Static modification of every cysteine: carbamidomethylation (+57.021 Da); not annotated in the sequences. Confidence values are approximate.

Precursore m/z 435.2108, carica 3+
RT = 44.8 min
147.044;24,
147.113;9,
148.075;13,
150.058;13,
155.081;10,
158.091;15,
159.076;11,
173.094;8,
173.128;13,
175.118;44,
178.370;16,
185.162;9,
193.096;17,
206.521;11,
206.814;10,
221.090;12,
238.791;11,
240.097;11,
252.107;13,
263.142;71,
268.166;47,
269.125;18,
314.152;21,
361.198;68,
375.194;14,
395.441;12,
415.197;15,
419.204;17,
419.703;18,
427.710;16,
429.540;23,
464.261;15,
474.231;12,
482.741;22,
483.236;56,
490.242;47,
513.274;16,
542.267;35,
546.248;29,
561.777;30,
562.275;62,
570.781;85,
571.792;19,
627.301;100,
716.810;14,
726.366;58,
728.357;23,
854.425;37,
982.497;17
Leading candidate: YGTQQVHEWR - 0.99
Chemical formula: C58H82N18O17
Precursor error: +0.0 ppm
Share of listed intensity explained: 62%
Cleavages seen: 9 of 9
Organism: Arabidopsis thaliana
Annotation: y4 at 627.30 | y9^2 at 570.78 | y2 at 361.20 | y9-NH3^2 at 562.28 | y5 at 726.37 | y7-NH3^2 at 483.24 | y3 at 490.24 | y1 at 175.12 | y6 at 854.43 | y8^2 at 542.27 | y9-H2O^2 at 561.78 | prec-NH3^3 at 429.54 | y7-H2O^2 at 482.74 | y4^2 at 314.15 | y7 at 982.50 | a2 at 193.10 | y6-NH3^2 at 419.20 | y6^2 at 427.71 | y1-NH3 at 158.09 | b2 at 221.09 | internal GT at 159.08

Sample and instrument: The specimen is from Arabidopsis thaliana. enzyme=trypsin.